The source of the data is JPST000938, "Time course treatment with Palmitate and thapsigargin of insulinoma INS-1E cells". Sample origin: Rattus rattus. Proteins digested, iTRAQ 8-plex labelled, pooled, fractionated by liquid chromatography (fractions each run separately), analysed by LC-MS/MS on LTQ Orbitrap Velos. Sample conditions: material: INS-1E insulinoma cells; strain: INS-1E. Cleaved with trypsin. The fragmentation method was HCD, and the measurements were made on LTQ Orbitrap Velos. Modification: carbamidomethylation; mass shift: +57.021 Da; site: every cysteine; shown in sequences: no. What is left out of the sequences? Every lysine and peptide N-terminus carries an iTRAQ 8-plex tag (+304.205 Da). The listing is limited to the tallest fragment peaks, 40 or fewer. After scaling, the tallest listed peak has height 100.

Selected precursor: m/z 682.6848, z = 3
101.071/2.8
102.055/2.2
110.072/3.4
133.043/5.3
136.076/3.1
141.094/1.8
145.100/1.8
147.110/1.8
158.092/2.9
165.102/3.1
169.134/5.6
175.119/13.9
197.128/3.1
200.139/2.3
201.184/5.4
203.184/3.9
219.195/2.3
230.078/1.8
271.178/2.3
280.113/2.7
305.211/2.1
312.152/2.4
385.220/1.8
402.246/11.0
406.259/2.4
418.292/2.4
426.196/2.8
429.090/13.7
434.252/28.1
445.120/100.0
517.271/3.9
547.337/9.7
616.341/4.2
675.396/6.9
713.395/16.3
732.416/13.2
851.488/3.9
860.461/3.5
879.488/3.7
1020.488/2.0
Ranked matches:
1) EIQGFFCFPVDNLR [near certain]
PTMs: only the fixed ones | Formula: C87[13C]7H140N23[15N]O25S | Precursor mass error: -1.1 ppm | Backbone bonds with an ion: 12 of 13 | Order not shown by the fragments: N12-L13
Peaks accounted for:
immonium Q	101.071
immonium E	102.055
immonium C(cam)	133.043
y1-17	158.092
internal PV-28	169.134
y1	175.119
internal PV	197.128
internal DN	230.078
y2-17	271.178
cleaved tag	305.211
internal PVD	312.152
y3-17	385.220
y3	402.246
a1	406.259
internal PVDN	426.196
b1	434.252
y4	517.271
b2	547.337
y5	616.341
b3	675.396
y6	713.395
b4	732.416
a5	851.488
y7	860.461
b5	879.488
y8	1020.488